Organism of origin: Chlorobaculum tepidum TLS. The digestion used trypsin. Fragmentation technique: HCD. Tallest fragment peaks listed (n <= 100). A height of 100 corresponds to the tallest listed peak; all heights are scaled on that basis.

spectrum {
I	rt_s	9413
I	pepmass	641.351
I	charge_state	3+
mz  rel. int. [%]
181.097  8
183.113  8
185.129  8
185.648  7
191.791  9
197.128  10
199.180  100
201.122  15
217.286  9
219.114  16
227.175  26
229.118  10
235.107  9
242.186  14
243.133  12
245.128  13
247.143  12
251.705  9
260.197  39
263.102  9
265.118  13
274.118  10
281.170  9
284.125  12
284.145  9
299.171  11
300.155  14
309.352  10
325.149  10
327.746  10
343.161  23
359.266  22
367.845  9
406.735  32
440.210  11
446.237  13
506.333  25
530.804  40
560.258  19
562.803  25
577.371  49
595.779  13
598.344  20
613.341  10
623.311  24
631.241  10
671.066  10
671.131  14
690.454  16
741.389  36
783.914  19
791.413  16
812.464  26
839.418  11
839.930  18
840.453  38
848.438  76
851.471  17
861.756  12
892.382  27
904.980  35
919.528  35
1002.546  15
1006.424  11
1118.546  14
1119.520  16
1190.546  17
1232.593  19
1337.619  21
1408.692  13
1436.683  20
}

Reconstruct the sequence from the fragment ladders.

The precursor m/z of 641.351 at charge 3+ translates to a neutral mass of 1921.031 Da.

The y-ion series, read from the C-terminus, with a start of 19.018 (water plus a proton):
y2 260.197: +241.179 = maybe K + L/I; order not shown
y3 359.266: +99.069 = V
y4 506.333: +147.067 = F
y5 577.371: +71.038 = A
y6 690.454: +113.083 = L/I
y8 919.528: +229.074 = maybe D + N; order not shown
Remaining mass between the last y ion and MH+: 1002.51 = a gap (residues unknown)

b ions read from the N-terminal end; the starting point is a proton (1.007):
b2 227.175: +226.168 = tentatively L/I + L/I
b ion 741.389: +514.214 = a gap (residues unknown)
b ion 840.453: +99.064 = V
b ion 1118.546: +278.093 = maybe D + Y, or F + M, or M + M(+15.99); order not shown
b ion 1232.593: +114.047 = N

Joining the ladders at b 840.453 and y 919.528: 163.06 = Y
Joining the ladders at b 1118.546 and y 919.528: 115.03 = D

What the steps support is (226.168 Da)(514.214 Da)VYDNLAFV(241.179 Da); they leave the rest open. L stands for leucine or isoleucine, which have the same mass.

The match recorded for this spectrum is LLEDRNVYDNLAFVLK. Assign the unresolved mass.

226.168: LL, 226.168 by calculation
514.214: EDRN, 514.214 by calculation
241.179: LK, 241.179 by calculation
The whole peptide comes to 1921.031 Da, against 1921.031 measured.

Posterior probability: 99%
Interpreted peaks:
- int(LA), 185.13
- a2, 199.18
- int(AF), 219.11
- b2, 227.18
- y2-H2O, 242.19
- int(LE), 243.13
- int(FV), 247.14
- y2, 260.20
- int(NLA), 299.17
- int(DNL), 343.16
- y3, 359.27
- int(NLAF), 446.24
- y4, 506.33
- y5, 577.37
- y6, 690.45
- b6, 741.39
- y13²⁺, 783.91
- a7, 812.46
- y14-NH3²⁺, 839.93
- b7, 840.45
- y14²⁺, 848.44
- y15²⁺, 904.98
- y8, 919.53
- b9, 1118.55
- b10, 1232.59